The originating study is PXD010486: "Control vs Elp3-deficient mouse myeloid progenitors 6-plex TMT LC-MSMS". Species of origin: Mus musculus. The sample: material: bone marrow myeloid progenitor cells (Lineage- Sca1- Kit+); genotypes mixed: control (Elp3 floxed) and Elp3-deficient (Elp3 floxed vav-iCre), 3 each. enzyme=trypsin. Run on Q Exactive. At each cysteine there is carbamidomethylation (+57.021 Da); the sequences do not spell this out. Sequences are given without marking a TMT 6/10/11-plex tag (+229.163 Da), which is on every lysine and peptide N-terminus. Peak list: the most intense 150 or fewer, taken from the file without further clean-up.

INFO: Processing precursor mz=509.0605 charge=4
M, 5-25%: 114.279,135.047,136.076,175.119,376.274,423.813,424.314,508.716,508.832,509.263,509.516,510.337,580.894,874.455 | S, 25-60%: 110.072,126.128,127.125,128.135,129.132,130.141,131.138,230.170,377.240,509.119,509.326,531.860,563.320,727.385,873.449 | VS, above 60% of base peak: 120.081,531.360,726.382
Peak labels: imm(F) 120.08, reporter ion 126.13, reporter ion 127.13, reporter ion 128.14, reporter ion 129.13, reporter ion 130.14, reporter ion 131.14, imm(Y) 136.08, cleaved tag 230.17, y1 376.27, b1 377.24, y3(2+) 423.81, y5(2+) 531.36, y5(2+) 13C 531.86, b2 563.32, y6(2+) 580.89, b3 726.38, b3 13C 727.39, b4 873.45, b4 13C 874.46
First choice: FWYFVSQLKK (prob. 0.99)
Mods: only the fixed ones; Formula: C93[13C]12H156N17[15N]3O20; Mass error: +0.5 ppm; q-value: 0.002; Protein: Large ribosomal subunit protein eL20 (Rpl18a, P62717); Neutral mass: 2032.213 Da; Order not shown by the fragments: S6-Q7, L8-K9